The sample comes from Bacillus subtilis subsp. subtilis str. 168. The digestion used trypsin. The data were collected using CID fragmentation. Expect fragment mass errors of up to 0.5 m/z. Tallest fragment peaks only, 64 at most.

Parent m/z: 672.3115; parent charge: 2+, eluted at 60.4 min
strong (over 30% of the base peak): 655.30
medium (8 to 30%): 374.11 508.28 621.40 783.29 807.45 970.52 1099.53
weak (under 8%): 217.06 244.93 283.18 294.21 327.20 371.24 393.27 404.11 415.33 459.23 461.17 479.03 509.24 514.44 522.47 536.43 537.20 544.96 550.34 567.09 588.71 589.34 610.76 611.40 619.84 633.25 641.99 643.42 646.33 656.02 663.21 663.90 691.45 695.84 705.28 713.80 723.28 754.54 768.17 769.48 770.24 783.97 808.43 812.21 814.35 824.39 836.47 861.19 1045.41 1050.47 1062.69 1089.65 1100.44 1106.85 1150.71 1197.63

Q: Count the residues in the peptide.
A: It has 10 residues.

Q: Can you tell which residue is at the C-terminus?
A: K = lysine.

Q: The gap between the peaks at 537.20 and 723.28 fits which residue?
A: The gap comes to 186.08. The residue that fits is tryptophan (W), residue mass 186.08.

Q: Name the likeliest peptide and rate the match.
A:
1) DEEYWLDVFK, 0.99

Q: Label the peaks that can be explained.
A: y2+ 294.21; y3+ 393.27; y4+ 508.28; y5+ 621.40; y6+ 807.45; y7+ 970.52; y8+ 1099.53; b3+ 374.11; b4+ 537.20; b5+ 723.28; b6+ 836.47; b8+ 1050.47; b9+ 1197.63; b5-H2O+ 705.28; a2+ 217.06; y8+ 13C 1100.44

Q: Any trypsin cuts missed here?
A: No missed sites.

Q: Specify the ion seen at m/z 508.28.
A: Ion: y4+. m/z: 508.28. Corresponds to the last 4 residues (DVFK), charge 1+.